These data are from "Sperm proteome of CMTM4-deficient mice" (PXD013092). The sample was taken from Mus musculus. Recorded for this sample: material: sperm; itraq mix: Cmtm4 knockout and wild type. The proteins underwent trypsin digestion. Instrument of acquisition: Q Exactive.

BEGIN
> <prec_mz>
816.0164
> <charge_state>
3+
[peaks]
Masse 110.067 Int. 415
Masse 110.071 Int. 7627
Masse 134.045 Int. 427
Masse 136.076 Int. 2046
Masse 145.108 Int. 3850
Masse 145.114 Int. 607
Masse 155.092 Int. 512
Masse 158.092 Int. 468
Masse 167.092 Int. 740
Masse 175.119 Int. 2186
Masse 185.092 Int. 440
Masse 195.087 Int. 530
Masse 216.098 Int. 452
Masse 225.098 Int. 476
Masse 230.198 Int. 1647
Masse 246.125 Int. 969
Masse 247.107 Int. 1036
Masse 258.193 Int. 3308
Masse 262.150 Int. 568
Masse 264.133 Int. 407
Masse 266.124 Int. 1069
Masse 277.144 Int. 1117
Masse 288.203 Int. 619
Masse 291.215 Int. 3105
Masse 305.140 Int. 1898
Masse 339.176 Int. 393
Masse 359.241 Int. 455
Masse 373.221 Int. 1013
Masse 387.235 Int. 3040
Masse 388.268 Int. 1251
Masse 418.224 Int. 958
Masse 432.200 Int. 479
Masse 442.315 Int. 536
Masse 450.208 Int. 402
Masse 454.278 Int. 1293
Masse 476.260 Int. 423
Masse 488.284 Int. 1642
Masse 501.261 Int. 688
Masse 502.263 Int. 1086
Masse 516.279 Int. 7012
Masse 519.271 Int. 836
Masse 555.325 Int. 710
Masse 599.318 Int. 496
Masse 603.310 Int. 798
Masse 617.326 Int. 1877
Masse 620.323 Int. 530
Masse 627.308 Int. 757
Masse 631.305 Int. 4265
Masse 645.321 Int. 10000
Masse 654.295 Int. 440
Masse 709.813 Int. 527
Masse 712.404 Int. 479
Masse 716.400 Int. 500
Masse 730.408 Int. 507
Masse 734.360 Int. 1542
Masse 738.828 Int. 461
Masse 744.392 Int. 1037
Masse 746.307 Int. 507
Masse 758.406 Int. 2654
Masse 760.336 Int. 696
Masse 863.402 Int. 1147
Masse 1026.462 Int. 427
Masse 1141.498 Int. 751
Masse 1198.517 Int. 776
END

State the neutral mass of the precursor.
2445.027 Da, from (m/z − 1.00728) × 3.

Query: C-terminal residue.
Aspartate, symbol D.

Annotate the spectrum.
134.05 -> y1 | 746.31 -> y6 | 305.14 -> b1 | 418.22 -> b2 | 519.27 -> b3 | 620.32 -> b4 | 734.36 -> b5 | 863.40 -> b6 | 1026.46 -> b7 | 1141.50 -> b8 | 1198.52 -> b9 | 501.26 -> b3-H2O | 709.81 -> b11-H2O++ | 760.34 -> b12-H2O++ | 277.14 -> a1 | 450.21 -> internal PSHQ | 110.07 -> imm. H | 136.08 -> imm. Y | 145.11 -> whole tag

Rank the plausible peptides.
[iTRAQ4plex]-C[Carbamidomethyl]LTTNEYDGHTTYPSHQYD
Estimated confidence: confident
Other contenders: none in contention